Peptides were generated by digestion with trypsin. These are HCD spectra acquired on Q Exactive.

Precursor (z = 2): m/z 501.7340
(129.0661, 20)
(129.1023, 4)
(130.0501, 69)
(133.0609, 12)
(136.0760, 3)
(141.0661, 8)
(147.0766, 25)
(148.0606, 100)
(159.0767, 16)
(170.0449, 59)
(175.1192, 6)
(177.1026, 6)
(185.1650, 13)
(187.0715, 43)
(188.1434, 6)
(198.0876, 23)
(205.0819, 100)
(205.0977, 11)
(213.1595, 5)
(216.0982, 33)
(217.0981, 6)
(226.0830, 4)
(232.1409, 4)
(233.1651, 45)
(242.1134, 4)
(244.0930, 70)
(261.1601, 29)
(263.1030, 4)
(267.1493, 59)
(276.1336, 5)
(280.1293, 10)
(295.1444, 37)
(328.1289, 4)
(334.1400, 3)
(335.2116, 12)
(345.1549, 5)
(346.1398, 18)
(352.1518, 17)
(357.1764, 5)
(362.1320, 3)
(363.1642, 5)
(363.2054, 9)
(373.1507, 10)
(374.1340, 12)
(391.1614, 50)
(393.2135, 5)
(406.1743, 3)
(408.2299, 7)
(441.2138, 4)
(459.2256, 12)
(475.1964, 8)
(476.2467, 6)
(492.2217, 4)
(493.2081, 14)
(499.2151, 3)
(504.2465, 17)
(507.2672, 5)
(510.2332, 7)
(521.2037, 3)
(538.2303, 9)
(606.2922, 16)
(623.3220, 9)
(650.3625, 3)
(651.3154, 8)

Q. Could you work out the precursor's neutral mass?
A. Taking the proton mass 1.00728 off the m/z and then multiplying by 2 gives 1001.453 Da.

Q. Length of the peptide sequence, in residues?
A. The peptide has 8 residues.

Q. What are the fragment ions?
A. 148.0606 [y(1) +E] | 205.0819 [y(2) +G] | 352.1518 [y(3) +F] | 499.2151 [y(4) +F] | 261.1601 [b(2) +LF] | 504.2465 [b(4) +DQ] | 651.3154 [b(5) +F] | 130.0501 [y(1)-H2O] | 187.0715 [y(2)-H2O] | 334.1400 [y(3)-H2O] | 233.1651 [a(2)] | 623.3220 [a(5)] | 391.1614 [int. FDQ] | 538.2303 [int. FDQF]

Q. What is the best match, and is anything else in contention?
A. LFDQFFGE
Match probability: 0.98